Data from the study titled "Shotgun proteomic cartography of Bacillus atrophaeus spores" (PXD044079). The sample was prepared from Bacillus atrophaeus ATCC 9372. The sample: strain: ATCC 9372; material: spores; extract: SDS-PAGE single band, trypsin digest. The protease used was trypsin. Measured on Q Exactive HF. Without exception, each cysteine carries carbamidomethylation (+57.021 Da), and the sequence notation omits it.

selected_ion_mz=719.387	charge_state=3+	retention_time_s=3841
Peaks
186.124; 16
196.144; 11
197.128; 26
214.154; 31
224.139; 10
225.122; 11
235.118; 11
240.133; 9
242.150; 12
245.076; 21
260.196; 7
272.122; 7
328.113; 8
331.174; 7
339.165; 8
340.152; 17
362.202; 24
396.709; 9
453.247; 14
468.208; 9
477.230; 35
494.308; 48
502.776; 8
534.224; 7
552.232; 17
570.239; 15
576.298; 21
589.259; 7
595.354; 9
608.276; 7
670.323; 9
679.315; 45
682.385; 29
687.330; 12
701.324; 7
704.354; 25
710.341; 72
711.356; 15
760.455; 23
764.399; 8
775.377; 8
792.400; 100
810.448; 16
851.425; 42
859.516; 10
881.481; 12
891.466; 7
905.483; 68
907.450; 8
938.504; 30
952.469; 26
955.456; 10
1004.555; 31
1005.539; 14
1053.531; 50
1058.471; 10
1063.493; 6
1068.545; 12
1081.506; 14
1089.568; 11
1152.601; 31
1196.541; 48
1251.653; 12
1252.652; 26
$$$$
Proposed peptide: IAHDNGAIIVVDGAQSTPHIK, 99%
Modifications: none
Matched intensity: 45%
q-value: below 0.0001
Taxon: Bacillus atrophaeus
Order not fixed by the main ion series: I1-G6, P18-H19
Matched peaks:
260.196,y2
494.308,y4
595.354,y5
682.385,y6
810.448,y7
881.481,y8
938.504,y9
1053.531,y10
1152.601,y11
1251.653,y12
608.276,b6
679.315,b7
792.400,b8
396.709,b8 2+
905.483,b9
453.247,b9 2+
1004.555,b10
502.776,b10 2+
1005.539,b20 2+
534.224,b5-NH3
775.377,b8-NH3
764.399,a8
235.118,PH internal
272.122,VDG internal
Apparently also in the isolation window: QLDETFQVDSQK/2 at m/z 719.35, with b2 242.150, y3 362.202, y4 477.230, y5 576.298, y6 704.354, y7 851.425, y8 952.469, y10 1196.541